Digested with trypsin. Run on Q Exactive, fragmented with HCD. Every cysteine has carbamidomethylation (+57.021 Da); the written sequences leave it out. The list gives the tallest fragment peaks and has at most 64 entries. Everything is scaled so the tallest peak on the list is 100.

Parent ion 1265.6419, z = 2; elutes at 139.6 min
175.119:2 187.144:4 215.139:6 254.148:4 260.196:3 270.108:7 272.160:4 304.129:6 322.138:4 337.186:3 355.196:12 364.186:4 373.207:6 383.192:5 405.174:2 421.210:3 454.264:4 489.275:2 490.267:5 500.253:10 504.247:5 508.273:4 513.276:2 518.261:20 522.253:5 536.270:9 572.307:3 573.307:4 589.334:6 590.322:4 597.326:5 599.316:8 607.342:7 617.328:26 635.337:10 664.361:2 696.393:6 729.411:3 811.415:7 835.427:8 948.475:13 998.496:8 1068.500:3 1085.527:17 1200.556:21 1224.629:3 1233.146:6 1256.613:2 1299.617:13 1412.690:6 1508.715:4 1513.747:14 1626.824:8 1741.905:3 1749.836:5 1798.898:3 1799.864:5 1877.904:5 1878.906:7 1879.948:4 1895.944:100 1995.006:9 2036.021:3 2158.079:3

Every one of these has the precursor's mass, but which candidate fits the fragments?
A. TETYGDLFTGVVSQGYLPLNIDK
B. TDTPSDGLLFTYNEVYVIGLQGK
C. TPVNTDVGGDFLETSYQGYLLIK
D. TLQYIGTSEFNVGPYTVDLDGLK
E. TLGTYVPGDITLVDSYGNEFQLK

It is E, TLGTYVPGDITLVDSYGNEFQLK.

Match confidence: 99%
Peak annotations: 1895.944 = y17, 617.328 = b6-H2O, 1200.556 = y10, 518.261 = b5-H2O, 1085.527 = y9, 1513.747 = y13, 948.475 = y17++, 1299.617 = y11, 355.196 = b4-H2O, 635.337 = b6, 536.270 = b5, 1995.006 = y18, 998.496 = y8, 1626.824 = y14, 835.427 = y7, 1878.906 = y17-NH3, 270.108 = internal PGD, 607.342 = a6, 1412.690 = y12, 304.129 = internal GTY-H2O, 215.139 = b2, 373.207 = b4, 1877.904 = y17-H2O, 383.192 = internal PGDI, 597.326 = internal PGDITL, 322.138 = internal GTY, 508.273 = a5, 364.186 = internal TYV, 272.160 = b3, 254.148 = b3-H2O, 187.144 = a2, 2158.079 = y19, 1798.898 = y16, 421.210 = internal GTYV, 1068.500 = y9-NH3, 260.196 = y2, 1256.613 = precursor-H2O++, 664.361 = y5, 405.174 = internal EFQ